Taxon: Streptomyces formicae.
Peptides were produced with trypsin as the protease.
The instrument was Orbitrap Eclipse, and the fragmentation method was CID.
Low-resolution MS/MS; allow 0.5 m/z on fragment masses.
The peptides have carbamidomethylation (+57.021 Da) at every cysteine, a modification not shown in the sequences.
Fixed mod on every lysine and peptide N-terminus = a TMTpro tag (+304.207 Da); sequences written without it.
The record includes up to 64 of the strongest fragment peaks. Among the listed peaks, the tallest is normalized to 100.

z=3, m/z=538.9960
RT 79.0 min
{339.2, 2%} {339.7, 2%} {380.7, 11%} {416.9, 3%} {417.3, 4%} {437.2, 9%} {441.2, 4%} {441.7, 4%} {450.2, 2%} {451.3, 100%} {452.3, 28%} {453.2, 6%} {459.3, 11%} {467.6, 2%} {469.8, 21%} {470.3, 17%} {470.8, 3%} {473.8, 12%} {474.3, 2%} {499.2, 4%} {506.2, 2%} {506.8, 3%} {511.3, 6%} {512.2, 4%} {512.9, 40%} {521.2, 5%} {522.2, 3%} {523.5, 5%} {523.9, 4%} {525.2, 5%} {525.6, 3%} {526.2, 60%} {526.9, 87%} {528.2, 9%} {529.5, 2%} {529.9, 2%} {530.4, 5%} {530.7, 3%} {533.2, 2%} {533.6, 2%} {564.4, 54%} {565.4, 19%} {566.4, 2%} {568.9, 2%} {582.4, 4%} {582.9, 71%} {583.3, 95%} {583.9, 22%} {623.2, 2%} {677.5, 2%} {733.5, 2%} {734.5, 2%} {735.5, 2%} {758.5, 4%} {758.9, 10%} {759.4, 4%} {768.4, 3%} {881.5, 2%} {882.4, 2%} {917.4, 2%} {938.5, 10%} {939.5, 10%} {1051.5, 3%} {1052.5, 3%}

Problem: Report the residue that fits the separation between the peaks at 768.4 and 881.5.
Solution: The distance between the peaks is 113.1, which fits the residue mass of leucine or isoleucine (L/I), 113.1.

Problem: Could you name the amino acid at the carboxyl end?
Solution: K, that is, lysine.

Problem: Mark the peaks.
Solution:
| m/z | ion |
|---|---|
| 451.3 | y1 +K |
| 564.4 | y2 +I |
| 677.5 | y3 +L |
| 734.5 | y4 +G |
| 768.4 | b5 |
| 881.5 | b6 +L |
| 938.5 | b7 +G |
| 469.8 | b7++ |
| 1051.5 | b8 +L |
| 526.2 | b8++ |
| 583.3 | b9++ +I |
| 530.4 | b3-H2O |
| 452.3 | y1 isotope |
| 565.4 | y2 isotope |

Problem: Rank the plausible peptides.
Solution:
#1 GGEYGLGLIK	high, 99%

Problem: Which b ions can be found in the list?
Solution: b5, b6, b7, b8 and b9.